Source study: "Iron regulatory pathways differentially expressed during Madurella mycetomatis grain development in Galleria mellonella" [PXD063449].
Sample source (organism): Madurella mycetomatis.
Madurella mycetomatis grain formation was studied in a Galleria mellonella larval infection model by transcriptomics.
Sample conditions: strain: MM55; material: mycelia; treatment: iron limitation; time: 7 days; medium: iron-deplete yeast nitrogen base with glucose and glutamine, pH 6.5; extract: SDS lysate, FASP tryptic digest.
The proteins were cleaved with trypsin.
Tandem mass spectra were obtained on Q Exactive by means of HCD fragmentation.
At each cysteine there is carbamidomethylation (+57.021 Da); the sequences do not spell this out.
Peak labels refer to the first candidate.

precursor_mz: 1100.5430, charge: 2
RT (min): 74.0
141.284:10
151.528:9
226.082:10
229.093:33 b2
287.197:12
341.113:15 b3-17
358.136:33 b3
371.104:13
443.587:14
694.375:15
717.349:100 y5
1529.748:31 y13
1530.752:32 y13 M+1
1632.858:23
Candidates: {"NNEIVTPGELITSDPQWMR": "toss-up, 60%"}